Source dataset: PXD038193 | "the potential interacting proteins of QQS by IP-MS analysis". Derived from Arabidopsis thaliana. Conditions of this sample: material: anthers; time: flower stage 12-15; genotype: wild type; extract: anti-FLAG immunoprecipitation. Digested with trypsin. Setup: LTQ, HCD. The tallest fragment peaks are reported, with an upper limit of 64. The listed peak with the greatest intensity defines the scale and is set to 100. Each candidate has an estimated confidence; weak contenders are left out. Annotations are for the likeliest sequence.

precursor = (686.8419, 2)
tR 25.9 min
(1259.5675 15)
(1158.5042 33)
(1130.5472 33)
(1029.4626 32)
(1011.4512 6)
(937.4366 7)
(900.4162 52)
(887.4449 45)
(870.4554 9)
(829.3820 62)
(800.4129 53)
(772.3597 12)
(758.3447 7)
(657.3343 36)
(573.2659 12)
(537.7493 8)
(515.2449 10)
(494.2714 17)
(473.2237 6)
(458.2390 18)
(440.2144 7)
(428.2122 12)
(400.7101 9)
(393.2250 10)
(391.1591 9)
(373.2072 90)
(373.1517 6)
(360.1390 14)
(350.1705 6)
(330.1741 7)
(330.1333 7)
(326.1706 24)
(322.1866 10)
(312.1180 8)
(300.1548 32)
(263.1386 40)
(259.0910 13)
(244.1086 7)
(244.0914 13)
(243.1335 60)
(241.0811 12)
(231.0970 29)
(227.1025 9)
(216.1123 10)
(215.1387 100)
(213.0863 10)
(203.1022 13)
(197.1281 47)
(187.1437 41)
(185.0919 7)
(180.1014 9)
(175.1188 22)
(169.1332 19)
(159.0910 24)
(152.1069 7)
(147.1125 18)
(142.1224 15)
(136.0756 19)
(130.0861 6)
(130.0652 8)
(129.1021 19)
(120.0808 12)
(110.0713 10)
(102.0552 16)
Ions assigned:
147.1125 → y1+
373.2072 → y3+
800.4129 → y8+
400.7101 → y8++
887.4449 → y9+
1130.5472 → y11+
243.1335 → b2+
300.1548 → b3+
573.2659 → b5+
129.1021 → y1-H2O+
130.0861 → y1-NH3+
215.1387 → a2+
326.1706 → int(VPE)
373.1517 → int(EGW)
428.2122 → int(PSSGV)
102.0552 → imm. E
159.0910 → imm. W
Interpretation: IEGWSPSSGVPEK (almost certain, 99%)
Molecular formula: C61H93N15O21 | Theoretical neutral mass: 1371.6670 Da | Precursor error: +1.6 ppm | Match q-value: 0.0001 | Order taken from the database: I1-E2, P6-V10, P11-E12
Apparently also in the isolation window: LTEEAGDYTAFR (2+), giving y1+ 175.1188, y2+ 322.1866, y3+ 393.2250, b4+ 473.2237, y4+ 494.2714, y5+ 657.3343, y6+ 772.3597, y7+ 829.3820, y8+ 900.4162, y9+ 1029.4626, y10+ 1158.5042